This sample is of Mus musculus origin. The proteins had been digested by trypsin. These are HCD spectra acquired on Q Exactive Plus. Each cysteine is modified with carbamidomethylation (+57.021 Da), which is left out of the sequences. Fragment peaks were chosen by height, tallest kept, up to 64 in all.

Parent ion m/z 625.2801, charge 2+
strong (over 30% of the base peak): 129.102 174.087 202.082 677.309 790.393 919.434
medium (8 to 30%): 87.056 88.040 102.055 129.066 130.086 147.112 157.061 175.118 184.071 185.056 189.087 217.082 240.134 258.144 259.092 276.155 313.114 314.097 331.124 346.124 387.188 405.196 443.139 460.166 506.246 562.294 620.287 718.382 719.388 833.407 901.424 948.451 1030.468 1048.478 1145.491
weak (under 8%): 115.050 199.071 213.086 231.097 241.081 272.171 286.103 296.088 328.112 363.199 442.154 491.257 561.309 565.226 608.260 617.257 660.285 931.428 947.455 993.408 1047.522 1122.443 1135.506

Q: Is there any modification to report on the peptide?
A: Negative.

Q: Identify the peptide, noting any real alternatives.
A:
1. NSEELGNTEEK 99%

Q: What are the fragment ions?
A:
ion	m/z
a1	87.056
Imm-E	102.055
y1-18	129.102
y1-17	130.086
y1	147.112
a2	174.087
b2-18	184.071
b2-17	185.056
SE-28 internal	189.087
SE-18 internal	199.071
b2	202.082
TE-18 internal	213.086
SE internal	217.082
TE internal	231.097
EE-18 internal	241.081
y2-18	258.144
EE internal	259.092
y2	276.155
b3-18	313.114
b3-17	314.097
SEE-18 internal	328.112
b3	331.124
SEE internal	346.124
y3-18	387.188
y3	405.196
b4-18	442.154
b4-17	443.139
b4	460.166
y4	506.246
y5	620.287
y6-17	660.285
y6	677.309
y7	790.393
y8-18	901.424
y8	919.434
y9-18	1030.468
y9	1048.478
y10	1135.506
Further peaks fit a co-eluting peptide: SNVNDGVAQSTR/2 at m/z 624.30, with y1 175.118, y3 363.199, y4 491.257, y5 562.294, y7 718.382, y8 833.407, y9 947.455